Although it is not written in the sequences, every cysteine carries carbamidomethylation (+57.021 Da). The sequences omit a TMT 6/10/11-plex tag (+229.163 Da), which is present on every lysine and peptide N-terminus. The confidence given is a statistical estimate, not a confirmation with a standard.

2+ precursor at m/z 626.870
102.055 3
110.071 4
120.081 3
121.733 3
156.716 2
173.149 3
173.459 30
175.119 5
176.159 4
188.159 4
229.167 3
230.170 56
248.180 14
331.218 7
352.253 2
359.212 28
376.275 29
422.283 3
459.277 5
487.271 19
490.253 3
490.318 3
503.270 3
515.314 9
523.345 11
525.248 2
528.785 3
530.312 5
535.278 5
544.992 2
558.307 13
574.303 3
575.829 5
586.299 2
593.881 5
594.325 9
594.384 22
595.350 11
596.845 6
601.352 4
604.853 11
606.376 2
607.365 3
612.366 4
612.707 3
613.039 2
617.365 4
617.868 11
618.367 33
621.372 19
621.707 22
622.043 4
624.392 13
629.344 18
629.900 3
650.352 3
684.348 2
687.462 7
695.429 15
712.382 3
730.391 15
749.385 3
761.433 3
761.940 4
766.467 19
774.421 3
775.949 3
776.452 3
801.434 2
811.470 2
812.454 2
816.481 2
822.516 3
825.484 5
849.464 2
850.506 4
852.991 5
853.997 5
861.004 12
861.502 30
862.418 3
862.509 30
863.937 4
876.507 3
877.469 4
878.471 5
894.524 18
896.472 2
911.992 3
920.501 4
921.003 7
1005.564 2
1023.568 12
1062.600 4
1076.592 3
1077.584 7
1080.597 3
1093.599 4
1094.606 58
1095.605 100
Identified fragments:
376.275,y1 +K
523.345,y2 +F
624.392,y3 +T
695.429,y4 +A
766.467,y5 +A
894.524,y6 +Q
359.212,b1 +E
487.271,b2 +Q
558.307,b3 +A
629.344,b4 +A
730.391,b5 +T
877.469,b6 +F
606.376,y3-H2O
607.365,y3-NH3
876.507,y6-H2O
712.382,b5-H2O
331.218,a1
459.277,a2
530.312,a3
601.352,a4
849.464,a6
617.868,precursor-H2O++
102.055,imm E
120.081,imm F
230.170,cleaved tag
878.471,b6 iso1
Proposed sequence: EQAATFK
Conf.: 0.99
Modifications: only the fixed ones
Intensity explained: 34%
Bond coverage: 6 of 6
Protein: ATP-dependent RNA helicase DHX29 (DHX29, Q7Z478)
Protein positions: 276-282
Organism: Homo sapiens
Neutral mass: 1251.725 Da
Residues whose order the peaks leave open: none

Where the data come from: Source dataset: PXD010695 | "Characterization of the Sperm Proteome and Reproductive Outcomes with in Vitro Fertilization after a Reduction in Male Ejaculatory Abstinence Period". The biological source of the sample is Homo sapiens. Experimental condition: material: sperm from semen; clinical group: normal. enzyme=trypsin. The mass spectrometer used was Orbitrap Fusion, with HCD as the fragmentation method.